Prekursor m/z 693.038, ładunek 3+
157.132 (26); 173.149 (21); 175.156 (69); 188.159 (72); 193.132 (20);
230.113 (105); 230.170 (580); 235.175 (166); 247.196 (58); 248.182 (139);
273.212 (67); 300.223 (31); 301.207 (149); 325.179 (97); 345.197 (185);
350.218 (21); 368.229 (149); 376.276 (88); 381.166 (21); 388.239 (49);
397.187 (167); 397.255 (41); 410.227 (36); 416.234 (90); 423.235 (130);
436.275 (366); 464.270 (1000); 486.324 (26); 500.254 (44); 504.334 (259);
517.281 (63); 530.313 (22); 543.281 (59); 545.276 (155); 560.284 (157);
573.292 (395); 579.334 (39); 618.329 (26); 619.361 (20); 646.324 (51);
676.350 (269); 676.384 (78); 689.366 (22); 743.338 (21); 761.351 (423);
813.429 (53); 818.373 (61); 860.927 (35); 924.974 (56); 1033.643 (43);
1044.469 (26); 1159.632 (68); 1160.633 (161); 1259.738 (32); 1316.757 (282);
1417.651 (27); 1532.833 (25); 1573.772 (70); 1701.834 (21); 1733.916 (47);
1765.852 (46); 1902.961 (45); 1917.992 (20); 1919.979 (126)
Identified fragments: 230.170 tag ion; 345.197 b(1); 376.276 y(1); 388.239 a(2); 416.234 b(2); 486.324 y(2)-H2O; 504.334 y(2); 517.281 a(3); 530.313 int(K[TMT6plex]GD); 545.276 b(3); 618.329 a(4); 619.361 y(3); 646.324 b(4); 676.384 y(4); 743.338 b(5)-H2O; 761.351 b(5); 818.373 b(6); 1033.643 y(5); 1044.469 b(8); 1259.738 y(7); 1316.757 y(8); 1532.833 y(10); 1573.772 b(11); 1701.834 b(12)
Putative peptide: [TMT6plex]-DAETDGPEK[TMT6plex]GDQK[TMT6plex]
Estimated confidence: 0.99
Modified residues: a TMT 6/10/11-plex tag on the N-terminus, a TMT 6/10/11-plex tag on K9 and a TMT 6/10/11-plex tag on K13
Calculated monoisotopic mass: 2076.0944 Da
Backbone bonds with an ion: 11 of 12
From protein: Pumilio homolog 2 (Pum2, Q80U58)

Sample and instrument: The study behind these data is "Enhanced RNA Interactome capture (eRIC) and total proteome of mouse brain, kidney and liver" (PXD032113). Organism(s): Mus musculus. Cleaved with trypsin. What were the spectra measured on? Orbitrap Fusion Lumos.